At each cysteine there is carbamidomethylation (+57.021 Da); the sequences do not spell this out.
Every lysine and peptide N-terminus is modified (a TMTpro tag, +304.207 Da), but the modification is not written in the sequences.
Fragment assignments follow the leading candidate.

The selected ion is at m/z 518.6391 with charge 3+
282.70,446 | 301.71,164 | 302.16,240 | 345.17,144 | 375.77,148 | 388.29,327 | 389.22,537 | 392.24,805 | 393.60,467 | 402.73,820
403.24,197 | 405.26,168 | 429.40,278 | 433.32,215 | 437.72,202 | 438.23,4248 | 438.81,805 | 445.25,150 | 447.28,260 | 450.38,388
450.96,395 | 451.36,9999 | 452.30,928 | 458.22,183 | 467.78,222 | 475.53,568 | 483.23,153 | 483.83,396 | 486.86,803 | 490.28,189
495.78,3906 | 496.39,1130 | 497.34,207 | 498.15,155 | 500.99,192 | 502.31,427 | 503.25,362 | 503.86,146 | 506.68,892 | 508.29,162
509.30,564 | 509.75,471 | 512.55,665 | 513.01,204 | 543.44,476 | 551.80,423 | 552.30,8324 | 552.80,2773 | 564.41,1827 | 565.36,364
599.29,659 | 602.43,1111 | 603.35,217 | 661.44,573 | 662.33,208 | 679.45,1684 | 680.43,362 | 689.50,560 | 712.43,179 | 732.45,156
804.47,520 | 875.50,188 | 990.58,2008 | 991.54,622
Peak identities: y1 +K 451.36 | y2 +L 564.41 | y2^2 282.70 | y3 +D 679.45 | b1 +S 392.24 | b3 +PL 602.43 | b4 +S 689.50 | b5 +D 804.47 | b5^2 402.73 | b6 +A 875.50 | b6^2 438.23 | b7 +D 990.58 | b7^2 495.78 | b8^2 +L 552.30 | b7-H2O^2 486.86 | y1 13C 452.30 | y2 13C 565.36 | b3 13C 603.35 | y3 13C 680.43 | b7 13C 991.54
Best match: SPLSDADLK
Posterior probability: 0.99
Mods: only the fixed ones
Monoisotopic mass: 1552.8958 Da
Backbone bonds with an ion: 7 of 8
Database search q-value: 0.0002
From protein: Non-specific DNA-binding protein Dps / Iron-binding ferritin-like antioxidant protein / Ferroxidase (KY5_5884, A0A291QH19)
Taxon: Streptomyces formicae
Observed mass: 1552.895 Da

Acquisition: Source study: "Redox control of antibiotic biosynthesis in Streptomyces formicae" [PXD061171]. The sample was taken from Streptomyces formicae. Conditions of this sample: material: whole-cell biomass; medium: SFM agar; time: 5 days growth. The digestion used trypsin. Fragmentation: CID; instrument: Orbitrap Eclipse. Fragment tolerance: 0.5 m/z.